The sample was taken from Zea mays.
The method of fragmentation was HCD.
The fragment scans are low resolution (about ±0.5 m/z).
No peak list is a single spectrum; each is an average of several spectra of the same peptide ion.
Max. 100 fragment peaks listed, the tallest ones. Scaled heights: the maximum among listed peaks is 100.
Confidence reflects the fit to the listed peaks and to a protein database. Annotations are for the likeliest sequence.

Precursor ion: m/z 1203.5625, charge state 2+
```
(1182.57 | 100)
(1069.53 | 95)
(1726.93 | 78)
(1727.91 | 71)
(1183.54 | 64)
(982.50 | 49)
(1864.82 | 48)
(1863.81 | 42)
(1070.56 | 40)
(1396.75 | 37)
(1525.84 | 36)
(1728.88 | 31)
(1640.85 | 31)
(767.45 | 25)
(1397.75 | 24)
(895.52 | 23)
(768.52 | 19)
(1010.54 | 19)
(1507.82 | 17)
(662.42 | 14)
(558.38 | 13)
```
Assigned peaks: [(1182.57, "y11"), (1069.53, "y10"), (1726.93, "y16"), (1727.91, "y16 isotope"), (1183.54, "y11 isotope"), (982.50, "y9"), (1864.82, "y17 isotope"), (1863.81, "y17"), (1070.56, "y10 isotope"), (1396.75, "y13"), (767.45, "b7"), (1397.75, "y13 isotope"), (895.52, "y8"), (1010.54, "b9"), (1507.82, "y14-17"), (662.42, "b6-18")]
Possible peptides:
1. TAAWLHSDQTILSSC[Carbamidomethyl]TDMGGVR, probability 0.90
Mods: carbamidomethylation on C15; Monoisotopic mass: 2405.1104 Da; Cleavages seen: 8 of 21